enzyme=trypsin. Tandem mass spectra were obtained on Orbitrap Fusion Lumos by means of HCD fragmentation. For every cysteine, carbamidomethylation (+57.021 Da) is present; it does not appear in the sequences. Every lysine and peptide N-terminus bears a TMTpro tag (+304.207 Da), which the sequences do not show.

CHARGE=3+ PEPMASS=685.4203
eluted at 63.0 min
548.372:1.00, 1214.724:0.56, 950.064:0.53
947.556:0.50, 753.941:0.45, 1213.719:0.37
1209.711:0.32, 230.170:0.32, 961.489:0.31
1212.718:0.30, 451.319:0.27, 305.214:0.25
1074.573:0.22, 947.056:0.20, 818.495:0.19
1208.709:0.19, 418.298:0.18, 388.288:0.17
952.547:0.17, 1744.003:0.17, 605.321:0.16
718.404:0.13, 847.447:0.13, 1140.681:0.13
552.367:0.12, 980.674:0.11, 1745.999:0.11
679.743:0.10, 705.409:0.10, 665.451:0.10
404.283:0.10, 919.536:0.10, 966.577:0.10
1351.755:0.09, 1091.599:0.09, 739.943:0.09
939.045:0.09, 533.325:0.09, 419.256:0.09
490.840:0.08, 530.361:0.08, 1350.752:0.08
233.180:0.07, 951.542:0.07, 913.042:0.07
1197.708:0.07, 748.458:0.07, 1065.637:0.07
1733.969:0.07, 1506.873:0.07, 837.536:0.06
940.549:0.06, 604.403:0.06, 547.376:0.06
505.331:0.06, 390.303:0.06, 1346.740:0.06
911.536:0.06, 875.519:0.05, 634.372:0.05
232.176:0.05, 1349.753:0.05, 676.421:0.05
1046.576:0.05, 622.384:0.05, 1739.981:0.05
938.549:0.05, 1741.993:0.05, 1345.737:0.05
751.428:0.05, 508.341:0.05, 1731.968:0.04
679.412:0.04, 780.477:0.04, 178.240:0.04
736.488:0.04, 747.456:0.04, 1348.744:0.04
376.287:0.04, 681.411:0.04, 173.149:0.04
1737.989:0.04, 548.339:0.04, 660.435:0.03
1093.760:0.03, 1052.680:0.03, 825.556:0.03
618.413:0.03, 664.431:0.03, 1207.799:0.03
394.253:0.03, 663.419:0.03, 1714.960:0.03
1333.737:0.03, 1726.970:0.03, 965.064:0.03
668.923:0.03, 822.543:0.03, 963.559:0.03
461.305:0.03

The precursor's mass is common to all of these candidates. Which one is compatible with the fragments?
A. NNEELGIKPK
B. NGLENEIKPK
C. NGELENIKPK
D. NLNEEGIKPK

Choice C (NGELENIKPK).

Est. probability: 99%
Peaks accounted for: y2 at 548.372; b8^2 at 753.941; b6 at 961.489; y1 at 451.319; tag ion at 305.214; b7 at 1074.573; y9^2 at 818.495; b3 at 605.321; b4 at 718.404; b5 at 847.447; y3 at 980.674; p-NH3^3 at 679.743; b1 at 419.256; y3^2 at 490.840; y2-H2O at 530.361; b8 at 1506.873; y5^2 at 604.403; a7 at 1046.576; p-H2O^3 at 679.412; int. NIK at 660.435; y4 at 1093.760; y5 at 1207.799; y6^2 at 668.923
Likely co-fragmented peptide: ISIEGNK [z=2] - b2 at 505.331; b3 at 618.413; y3 at 622.384; b4 at 747.456; y4 at 751.428; y6 at 951.542